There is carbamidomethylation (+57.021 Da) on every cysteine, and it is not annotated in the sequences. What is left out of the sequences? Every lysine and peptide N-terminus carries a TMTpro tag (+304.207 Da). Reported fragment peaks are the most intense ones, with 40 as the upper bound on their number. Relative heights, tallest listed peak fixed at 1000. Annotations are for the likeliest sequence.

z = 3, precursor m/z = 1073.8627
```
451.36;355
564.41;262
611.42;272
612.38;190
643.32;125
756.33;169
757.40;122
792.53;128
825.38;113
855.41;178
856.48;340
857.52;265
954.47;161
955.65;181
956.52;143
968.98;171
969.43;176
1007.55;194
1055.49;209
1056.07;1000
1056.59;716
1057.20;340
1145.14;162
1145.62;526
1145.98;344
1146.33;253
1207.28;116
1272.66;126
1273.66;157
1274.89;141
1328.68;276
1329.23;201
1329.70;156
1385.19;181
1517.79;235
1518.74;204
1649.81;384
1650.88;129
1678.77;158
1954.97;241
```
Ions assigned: y1 +K 451.36 | y2 +L 564.41 | y4 +EV 792.53 | b7^2+ 611.42 | b11 1649.81 | b11^2+ 825.38 | b14 +GTF 1954.97 | b21^2+ 1328.68 | b22^2+ +L 1385.19 | y15-18^2+ 955.65 | b14-18^2+ 968.98 | b11 13C 1650.88
Top candidate: NWDQEDEAEEVGTFSVASEEVLK [highly likely]
Modified residues: only the fixed ones | Intensity explained: 27% | Bond coverage: 6 of 22 | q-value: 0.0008 | Neutral mass: 3218.566 Da | Residues the ladder does not order: N1-E7, A8-V11, G12-F14, S15-E19, E20-V21

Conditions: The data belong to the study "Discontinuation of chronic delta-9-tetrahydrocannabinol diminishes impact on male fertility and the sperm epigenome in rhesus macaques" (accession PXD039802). The biological material was derived from Macaca mulatta. The sample: run type: fraction series; material: seminal fluid; mixed conditions: pre-THC, moderate THC, heavy THC and post-discontinuation samples plus pooled reference. Protease used: trypsin. The mass spectrometer was Orbitrap Fusion. Fragment tolerance: 0.5 m/z.